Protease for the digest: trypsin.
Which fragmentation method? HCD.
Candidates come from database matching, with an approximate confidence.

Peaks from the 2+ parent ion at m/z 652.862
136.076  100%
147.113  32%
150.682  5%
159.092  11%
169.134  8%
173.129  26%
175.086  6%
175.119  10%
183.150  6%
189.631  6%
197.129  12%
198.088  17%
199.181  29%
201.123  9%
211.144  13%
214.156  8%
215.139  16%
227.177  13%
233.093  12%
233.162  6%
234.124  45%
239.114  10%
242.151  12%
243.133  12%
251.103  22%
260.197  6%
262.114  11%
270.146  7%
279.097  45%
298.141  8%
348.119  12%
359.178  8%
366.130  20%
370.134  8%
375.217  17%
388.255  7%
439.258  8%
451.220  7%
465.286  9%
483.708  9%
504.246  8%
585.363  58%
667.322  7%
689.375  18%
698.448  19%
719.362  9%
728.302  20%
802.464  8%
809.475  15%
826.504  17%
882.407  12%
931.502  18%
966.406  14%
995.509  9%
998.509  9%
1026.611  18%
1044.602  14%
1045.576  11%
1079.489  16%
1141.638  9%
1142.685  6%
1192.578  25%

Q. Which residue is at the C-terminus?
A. K (lysine).

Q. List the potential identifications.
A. YDSIQLPIIDK
Conf.: high, 99%

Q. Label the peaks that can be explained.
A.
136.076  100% [imm Y]
147.113  32% [y1]
150.682  5% [?]
159.092  11% [?]
169.134  8% [?]
173.129  26% [?]
175.086  6% [?]
175.119  10% [?]
183.150  6% [?]
189.631  6% [?]
197.129  12% [?]
198.088  17% [?]
199.181  29% [?]
201.123  9% [?]
211.144  13% [?]
214.156  8% [?]
215.139  16% [?]
227.177  13% [?]
233.093  12% [?]
233.162  6% [?]
234.124  45% [?]
239.114  10% [?]
242.151  12% [?]
243.133  12% [?]
251.103  22% [a2]
260.197  6% [?]
262.114  11% [?]
270.146  7% [?]
279.097  45% [b2]
298.141  8% [?]
348.119  12% [b3-H2O]
359.178  8% [?]
366.130  20% [b3]
370.134  8% [?]
375.217  17% [y3]
388.255  7% [?]
439.258  8% [internal PIID]
451.220  7% [?]
465.286  9% [?]
483.708  9% [?]
504.246  8% [?]
585.363  58% [y5]
667.322  7% [?]
689.375  18% [?]
698.448  19% [y6]
719.362  9% [?]
728.302  20% [?]
802.464  8% [?]
809.475  15% [y7-NH3]
826.504  17% [y7]
882.407  12% [?]
931.502  18% [?]
966.406  14% [?]
995.509  9% [?]
998.509  9% [?]
1026.611  18% [y9]
1044.602  14% [?]
1045.576  11% [?]
1079.489  16% [?]
1141.638  9% [y10]
1142.685  6% [?]
1192.578  25% [?]

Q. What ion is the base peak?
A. The peak at m/z 136.076 comes from imm Y, that is, the immonium ion of tyrosine.

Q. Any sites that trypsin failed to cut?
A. It has none.

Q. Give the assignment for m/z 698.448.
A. m/z 698.448 represents y6, namely the last 6 residues (LPIIDK), charge 1+.

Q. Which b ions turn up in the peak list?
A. b2 and b3.